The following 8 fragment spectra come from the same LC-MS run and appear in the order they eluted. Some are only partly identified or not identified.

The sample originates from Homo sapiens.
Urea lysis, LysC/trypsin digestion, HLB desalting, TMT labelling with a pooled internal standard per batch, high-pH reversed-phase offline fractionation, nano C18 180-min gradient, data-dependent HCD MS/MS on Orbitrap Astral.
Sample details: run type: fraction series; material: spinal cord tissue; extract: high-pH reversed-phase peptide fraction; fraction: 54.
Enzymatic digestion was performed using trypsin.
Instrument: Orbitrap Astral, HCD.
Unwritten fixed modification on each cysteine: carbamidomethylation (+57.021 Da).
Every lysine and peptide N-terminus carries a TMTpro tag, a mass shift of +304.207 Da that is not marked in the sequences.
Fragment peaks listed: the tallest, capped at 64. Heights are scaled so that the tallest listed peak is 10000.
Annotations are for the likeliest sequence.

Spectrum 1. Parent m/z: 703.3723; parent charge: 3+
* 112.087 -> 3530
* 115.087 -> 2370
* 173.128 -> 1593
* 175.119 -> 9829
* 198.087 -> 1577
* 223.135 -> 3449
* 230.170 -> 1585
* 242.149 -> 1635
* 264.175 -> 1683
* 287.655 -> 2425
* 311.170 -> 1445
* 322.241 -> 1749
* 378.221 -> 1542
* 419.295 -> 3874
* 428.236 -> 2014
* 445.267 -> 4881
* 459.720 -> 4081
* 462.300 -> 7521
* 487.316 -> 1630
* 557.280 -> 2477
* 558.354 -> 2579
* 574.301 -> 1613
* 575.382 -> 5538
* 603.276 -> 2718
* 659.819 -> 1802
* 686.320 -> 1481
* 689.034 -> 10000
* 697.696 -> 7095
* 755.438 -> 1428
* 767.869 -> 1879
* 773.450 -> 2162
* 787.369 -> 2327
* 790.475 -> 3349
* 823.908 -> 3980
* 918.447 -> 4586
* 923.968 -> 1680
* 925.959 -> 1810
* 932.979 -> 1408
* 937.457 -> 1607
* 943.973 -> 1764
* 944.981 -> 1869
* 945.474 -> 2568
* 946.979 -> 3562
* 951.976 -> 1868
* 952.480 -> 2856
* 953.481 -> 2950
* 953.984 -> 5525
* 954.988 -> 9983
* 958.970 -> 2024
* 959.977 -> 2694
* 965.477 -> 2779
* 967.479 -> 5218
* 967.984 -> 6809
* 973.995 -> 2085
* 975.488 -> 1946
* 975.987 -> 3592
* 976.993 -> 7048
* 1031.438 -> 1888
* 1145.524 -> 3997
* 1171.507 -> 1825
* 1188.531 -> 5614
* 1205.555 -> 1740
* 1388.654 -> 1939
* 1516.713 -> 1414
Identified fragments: [(175.119, "y1"), (445.267, "y3"), (223.135, "y3++"), (574.301, "y4"), (287.655, "y4++"), (918.447, "y7"), (459.720, "y7++"), (1205.555, "y10"), (603.276, "y10++"), (659.819, "y11++"), (823.908, "y14++"), (462.300, "b1"), (575.382, "b2"), (790.475, "b4"), (967.479, "b14++"), (428.236, "y3-NH3"), (557.280, "y4-NH3"), (686.320, "y5-NH3"), (787.369, "y6-NH3"), (1188.531, "y10-NH3"), (1388.654, "y12-NH3"), (1516.713, "y13-NH3"), (558.354, "b2-NH3"), (773.450, "b4-NH3"), (958.970, "b14-NH3++"), (697.696, "precursor-NH3+++"), (242.149, "int LQ"), (112.087, "imm. R-NH3"), (967.984, "b14++ isotope")]
Leading candidate: R[Deamidated]LQSIGTENTEENRR
Est. probability: 0.90

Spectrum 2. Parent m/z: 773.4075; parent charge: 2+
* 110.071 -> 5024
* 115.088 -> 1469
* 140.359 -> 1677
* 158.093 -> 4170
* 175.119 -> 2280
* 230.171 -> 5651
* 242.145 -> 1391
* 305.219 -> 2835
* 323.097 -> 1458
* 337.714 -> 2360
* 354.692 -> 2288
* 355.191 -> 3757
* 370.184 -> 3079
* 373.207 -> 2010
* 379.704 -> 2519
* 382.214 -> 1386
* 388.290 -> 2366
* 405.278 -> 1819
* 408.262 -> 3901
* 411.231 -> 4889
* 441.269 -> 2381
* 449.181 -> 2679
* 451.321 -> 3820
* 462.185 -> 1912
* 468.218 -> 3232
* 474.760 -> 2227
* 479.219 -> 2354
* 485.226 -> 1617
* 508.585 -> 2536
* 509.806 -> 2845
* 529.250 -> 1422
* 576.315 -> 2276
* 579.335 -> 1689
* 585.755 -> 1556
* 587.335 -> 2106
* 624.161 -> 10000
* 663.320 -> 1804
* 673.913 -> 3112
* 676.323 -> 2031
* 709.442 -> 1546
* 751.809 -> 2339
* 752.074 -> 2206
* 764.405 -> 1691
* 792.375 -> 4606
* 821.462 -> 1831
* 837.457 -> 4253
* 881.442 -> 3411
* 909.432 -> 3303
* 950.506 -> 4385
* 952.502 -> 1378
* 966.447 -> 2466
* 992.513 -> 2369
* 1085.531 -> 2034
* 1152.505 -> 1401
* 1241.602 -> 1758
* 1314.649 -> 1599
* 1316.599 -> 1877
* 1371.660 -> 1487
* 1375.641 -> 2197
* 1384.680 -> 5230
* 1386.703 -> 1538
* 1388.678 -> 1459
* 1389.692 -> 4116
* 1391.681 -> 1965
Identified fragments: [(451.321, "y1"), (837.457, "y5"), (952.502, "y6"), (909.432, "b6"), (966.447, "b7"), (576.315, "b3-H2O"), (408.262, "a1"), (881.442, "a6"), (764.405, "precursor-H2O++")]
Leading candidate: MGTDAEGEK
Est. probability: 0.70

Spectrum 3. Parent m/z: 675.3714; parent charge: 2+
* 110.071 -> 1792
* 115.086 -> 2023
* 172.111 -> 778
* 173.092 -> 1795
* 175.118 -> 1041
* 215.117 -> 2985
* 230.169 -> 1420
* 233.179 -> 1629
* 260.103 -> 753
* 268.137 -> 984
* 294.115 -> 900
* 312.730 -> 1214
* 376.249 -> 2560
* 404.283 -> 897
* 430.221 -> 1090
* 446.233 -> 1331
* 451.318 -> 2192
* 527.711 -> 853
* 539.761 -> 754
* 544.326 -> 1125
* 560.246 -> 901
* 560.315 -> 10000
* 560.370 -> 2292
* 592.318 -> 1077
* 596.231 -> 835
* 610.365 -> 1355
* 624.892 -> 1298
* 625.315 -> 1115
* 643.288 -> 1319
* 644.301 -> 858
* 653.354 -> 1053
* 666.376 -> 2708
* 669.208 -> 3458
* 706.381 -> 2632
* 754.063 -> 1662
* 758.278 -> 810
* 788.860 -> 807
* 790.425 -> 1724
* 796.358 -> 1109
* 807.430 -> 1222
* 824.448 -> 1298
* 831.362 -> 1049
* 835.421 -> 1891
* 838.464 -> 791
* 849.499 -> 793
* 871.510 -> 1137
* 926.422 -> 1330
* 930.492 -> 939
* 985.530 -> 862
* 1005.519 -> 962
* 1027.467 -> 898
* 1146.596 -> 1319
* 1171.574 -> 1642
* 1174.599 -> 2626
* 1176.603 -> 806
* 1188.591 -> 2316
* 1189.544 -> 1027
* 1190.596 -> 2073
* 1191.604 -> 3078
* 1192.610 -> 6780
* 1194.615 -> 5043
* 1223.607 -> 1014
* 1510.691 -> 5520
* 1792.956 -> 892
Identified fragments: [(175.118, "y1"), (560.315, "y6"), (376.249, "b1"), (560.370, "b3"), (790.425, "b5"), (1005.519, "b8"), (215.117, "y2-NH3")]
Leading candidate: AALDDGSALGR
Est. probability: 0.98

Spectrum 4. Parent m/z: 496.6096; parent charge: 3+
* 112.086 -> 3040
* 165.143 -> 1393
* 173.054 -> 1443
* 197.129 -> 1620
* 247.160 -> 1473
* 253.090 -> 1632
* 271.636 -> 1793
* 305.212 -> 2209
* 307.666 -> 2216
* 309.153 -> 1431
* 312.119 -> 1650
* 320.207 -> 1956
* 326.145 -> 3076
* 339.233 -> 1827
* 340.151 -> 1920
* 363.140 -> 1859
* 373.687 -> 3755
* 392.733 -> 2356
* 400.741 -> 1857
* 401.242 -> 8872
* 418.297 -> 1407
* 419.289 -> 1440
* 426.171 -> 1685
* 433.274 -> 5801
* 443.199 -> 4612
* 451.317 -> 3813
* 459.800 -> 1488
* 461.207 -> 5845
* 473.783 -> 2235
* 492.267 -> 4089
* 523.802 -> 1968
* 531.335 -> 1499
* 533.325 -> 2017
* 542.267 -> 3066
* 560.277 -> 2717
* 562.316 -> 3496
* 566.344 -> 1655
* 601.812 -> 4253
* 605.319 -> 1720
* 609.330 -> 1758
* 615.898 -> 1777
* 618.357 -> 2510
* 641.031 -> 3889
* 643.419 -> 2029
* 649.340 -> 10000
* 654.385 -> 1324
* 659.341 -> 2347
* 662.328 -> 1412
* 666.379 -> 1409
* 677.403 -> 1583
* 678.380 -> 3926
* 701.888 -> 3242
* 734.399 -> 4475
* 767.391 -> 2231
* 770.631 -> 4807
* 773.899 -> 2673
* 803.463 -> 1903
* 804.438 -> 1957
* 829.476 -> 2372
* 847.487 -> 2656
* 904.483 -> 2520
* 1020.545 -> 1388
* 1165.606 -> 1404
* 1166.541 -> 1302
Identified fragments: nothing assigned
Leading candidate: unidentified

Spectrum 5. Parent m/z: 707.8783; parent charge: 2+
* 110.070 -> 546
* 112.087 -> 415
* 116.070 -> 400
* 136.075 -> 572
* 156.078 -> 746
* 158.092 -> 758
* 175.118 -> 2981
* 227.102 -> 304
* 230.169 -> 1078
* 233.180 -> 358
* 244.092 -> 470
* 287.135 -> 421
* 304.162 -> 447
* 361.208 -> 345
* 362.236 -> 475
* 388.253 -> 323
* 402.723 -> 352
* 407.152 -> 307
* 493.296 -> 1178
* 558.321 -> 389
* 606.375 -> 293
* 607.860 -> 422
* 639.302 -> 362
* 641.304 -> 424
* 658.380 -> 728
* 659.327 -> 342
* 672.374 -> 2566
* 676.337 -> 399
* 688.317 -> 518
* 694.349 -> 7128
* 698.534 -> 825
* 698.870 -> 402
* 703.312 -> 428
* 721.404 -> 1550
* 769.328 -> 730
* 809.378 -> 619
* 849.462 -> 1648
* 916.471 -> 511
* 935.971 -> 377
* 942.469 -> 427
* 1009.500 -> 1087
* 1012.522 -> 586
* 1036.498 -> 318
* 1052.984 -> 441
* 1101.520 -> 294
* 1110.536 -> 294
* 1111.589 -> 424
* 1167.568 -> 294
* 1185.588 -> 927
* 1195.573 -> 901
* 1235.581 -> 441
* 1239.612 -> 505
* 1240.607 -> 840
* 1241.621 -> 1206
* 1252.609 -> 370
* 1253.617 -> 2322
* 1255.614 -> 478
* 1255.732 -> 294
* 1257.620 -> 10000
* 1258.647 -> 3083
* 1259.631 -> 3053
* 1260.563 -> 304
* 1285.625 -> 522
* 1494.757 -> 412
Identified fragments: [(175.118, "y1"), (304.162, "y2"), (694.349, "y5"), (809.378, "y6"), (1009.500, "y8"), (493.296, "b2"), (606.375, "b3"), (721.404, "b4"), (849.462, "b5"), (1012.522, "b6"), (1111.589, "b7"), (158.092, "y1-NH3"), (287.135, "y2-NH3"), (676.337, "y5-H2O"), (698.870, "precursor-H2O++"), (407.152, "int DQY"), (112.087, "imm. R-NH3"), (136.075, "imm. Y")]
Leading candidate: TSLDQYVER
Est. probability: 0.99

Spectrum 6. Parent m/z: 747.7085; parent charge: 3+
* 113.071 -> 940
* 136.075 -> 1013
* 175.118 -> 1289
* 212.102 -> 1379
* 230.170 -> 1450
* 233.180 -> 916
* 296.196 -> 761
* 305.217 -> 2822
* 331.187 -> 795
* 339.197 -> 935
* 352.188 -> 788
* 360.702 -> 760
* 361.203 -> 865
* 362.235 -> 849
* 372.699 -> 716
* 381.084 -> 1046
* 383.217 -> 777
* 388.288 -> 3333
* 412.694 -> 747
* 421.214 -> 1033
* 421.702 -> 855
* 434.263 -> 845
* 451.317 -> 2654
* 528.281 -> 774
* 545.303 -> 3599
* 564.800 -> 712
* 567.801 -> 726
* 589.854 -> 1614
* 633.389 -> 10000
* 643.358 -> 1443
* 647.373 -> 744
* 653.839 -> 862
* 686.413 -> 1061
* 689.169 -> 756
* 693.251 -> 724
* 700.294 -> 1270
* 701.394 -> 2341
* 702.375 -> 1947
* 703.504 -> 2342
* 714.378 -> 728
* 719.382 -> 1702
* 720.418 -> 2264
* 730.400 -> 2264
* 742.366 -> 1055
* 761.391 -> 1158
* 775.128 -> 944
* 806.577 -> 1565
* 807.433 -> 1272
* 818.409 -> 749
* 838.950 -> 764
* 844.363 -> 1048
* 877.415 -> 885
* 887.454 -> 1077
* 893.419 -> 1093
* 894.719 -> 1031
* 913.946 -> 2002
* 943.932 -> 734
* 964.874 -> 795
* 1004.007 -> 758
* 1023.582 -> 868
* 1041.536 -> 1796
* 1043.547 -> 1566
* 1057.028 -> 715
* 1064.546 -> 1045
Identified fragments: [(175.118, "y1"), (545.303, "y5"), (701.394, "y7"), (887.454, "y9"), (362.235, "b1"), (360.702, "b4++"), (807.433, "b5"), (528.281, "y5-NH3"), (702.375, "b4-H2O"), (352.188, "b4-NH3++")]
Leading candidate: GSNR[Deamidated]SSLMDTADGVPVSSR
Est. probability: 0.20
Runners-up: GSN[Deamidated]RSSLMDTADGVPVSSR (0.15)
The fragments leave the site open.

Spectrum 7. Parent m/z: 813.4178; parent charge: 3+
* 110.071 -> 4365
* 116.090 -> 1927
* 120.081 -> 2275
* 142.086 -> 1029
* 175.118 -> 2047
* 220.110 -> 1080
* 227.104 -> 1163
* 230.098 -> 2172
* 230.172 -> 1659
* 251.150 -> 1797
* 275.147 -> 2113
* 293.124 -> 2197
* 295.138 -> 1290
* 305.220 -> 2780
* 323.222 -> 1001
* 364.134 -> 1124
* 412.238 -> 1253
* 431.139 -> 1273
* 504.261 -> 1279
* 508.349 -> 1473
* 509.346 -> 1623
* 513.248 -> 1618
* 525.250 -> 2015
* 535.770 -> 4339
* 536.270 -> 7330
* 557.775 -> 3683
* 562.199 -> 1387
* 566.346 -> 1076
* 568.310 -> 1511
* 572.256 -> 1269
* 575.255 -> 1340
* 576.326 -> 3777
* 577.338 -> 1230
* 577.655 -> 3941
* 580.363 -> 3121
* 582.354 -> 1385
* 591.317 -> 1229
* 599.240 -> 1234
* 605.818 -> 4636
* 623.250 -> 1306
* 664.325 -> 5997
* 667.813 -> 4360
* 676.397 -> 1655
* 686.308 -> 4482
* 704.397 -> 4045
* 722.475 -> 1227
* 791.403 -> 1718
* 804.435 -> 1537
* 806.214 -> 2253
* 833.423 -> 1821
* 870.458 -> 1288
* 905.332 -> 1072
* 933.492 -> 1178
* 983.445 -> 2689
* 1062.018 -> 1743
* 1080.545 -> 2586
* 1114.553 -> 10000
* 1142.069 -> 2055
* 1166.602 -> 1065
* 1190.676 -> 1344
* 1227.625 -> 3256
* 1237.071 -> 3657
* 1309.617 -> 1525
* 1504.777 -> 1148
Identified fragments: [(175.118, "y1"), (1114.553, "y9"), (557.775, "y9++"), (1227.625, "y10"), (576.326, "b3"), (704.397, "b4"), (110.071, "imm. H")]
Leading candidate: VGDQPCHLLPEQQSEQLR
Est. probability: 0.45

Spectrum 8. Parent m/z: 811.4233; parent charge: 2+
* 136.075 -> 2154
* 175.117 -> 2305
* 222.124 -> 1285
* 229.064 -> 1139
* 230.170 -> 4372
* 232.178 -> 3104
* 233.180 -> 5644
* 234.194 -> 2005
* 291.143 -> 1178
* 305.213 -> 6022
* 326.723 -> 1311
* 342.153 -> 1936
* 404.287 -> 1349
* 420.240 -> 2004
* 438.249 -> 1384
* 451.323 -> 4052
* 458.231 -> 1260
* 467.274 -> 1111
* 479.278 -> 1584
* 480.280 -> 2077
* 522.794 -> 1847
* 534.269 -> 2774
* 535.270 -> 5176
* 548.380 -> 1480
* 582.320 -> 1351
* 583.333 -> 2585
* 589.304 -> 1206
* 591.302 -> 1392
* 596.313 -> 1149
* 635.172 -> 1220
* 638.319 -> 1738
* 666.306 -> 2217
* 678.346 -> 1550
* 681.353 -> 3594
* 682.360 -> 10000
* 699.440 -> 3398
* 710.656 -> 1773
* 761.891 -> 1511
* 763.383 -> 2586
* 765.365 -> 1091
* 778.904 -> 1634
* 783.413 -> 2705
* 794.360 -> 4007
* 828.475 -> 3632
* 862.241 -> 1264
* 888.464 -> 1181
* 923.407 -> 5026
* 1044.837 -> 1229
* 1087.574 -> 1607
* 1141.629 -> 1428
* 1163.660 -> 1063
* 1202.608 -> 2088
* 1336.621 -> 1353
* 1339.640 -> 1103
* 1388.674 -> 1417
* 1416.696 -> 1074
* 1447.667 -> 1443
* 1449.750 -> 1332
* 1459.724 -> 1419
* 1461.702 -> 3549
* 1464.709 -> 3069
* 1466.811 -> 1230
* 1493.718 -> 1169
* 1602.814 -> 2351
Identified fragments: [(451.323, "y1"), (699.440, "y3"), (828.475, "y4"), (1087.574, "y6"), (1202.608, "y7"), (420.240, "b1"), (535.270, "b2"), (666.306, "b3"), (794.360, "b4"), (923.407, "b5"), (638.319, "a3"), (305.213, "cleaved tag")]
Leading candidate: DDMQEFTK
Est. probability: 0.98